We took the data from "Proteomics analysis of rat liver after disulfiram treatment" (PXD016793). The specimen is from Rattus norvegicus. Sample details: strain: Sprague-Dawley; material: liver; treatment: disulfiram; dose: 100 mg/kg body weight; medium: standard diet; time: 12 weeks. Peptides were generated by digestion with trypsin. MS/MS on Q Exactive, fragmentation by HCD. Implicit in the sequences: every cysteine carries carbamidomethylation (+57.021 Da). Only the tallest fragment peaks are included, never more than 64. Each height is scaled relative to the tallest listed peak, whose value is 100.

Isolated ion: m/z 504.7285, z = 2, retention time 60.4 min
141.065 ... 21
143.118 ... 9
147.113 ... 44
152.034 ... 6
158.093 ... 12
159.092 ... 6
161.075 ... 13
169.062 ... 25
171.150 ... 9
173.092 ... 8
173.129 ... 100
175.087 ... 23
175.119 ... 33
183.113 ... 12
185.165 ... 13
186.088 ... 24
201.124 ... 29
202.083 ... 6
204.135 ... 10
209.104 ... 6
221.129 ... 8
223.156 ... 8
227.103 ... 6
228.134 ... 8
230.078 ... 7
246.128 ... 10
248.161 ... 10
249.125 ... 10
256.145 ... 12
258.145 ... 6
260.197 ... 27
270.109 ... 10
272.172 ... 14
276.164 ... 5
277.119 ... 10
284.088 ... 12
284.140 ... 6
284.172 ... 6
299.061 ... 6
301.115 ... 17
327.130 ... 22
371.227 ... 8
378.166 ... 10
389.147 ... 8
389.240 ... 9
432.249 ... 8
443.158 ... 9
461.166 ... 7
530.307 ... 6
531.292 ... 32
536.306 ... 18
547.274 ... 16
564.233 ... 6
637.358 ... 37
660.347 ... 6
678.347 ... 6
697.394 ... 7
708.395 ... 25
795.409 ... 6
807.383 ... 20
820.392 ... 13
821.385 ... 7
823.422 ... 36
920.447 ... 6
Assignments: 147.113 = y1; 161.075 = a2; 204.135 = y2; 432.249 = y4; 547.274 = y5; 660.347 = y6; 820.392 = y7
Match: GMCIDVEGK - 0.90
Modifications: only the fixed ones | Elemental formula: C40H69N11O15S2 | Precursor error: +0.8 ppm | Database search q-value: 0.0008 | Protein's organism: Rattus norvegicus | Measured neutral mass: 1007.442 Da | Order taken from the database: G1-M2, V6-E7